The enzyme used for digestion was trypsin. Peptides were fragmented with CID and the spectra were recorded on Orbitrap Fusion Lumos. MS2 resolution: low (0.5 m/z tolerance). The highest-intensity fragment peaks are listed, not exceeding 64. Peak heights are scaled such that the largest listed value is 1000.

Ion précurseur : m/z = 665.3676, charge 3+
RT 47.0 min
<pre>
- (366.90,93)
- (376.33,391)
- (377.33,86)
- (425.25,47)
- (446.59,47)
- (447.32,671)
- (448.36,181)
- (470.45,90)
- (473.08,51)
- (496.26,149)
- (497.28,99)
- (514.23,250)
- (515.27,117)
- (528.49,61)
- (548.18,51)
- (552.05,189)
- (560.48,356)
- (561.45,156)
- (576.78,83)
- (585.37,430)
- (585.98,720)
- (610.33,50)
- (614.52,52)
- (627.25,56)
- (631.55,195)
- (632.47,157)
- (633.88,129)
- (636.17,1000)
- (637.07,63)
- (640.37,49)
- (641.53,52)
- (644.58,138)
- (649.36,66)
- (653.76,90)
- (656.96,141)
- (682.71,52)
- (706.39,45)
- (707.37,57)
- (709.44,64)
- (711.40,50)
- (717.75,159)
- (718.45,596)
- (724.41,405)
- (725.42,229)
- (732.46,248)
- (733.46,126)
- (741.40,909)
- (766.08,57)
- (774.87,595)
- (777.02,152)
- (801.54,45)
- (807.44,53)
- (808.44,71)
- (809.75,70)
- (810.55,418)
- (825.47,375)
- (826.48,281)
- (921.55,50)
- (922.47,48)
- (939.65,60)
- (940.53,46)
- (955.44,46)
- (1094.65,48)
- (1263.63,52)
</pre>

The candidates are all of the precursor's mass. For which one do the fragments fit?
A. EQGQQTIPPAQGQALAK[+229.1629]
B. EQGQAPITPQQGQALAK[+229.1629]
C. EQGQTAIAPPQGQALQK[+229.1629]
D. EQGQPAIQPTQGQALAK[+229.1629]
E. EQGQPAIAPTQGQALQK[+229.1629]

It's B: EQGQAPITPQQGQALAK[+229.1629].

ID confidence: confident, 99%
Peak annotations: y1 = 376.33, y1 M+1 = 377.33, b4-H2O = 425.25, y2 = 447.32, y2 M+1 = 448.36, b5-H2O = 496.26, b5 = 514.23, y3 = 560.48, y3 M+1 = 561.45, y9 2+ = 585.37, y4-NH3 = 614.52, y4 = 631.55, y10 2+ = 636.17, b7-H2O = 706.39, b7-NH3 = 707.37, b14 2+ = 717.75, b7 = 724.41, b7 M+1 = 725.42, y12 2+ = 741.40, b15 2+ = 774.87, b8-H2O = 807.44, b8-NH3 = 808.44, b8 = 825.47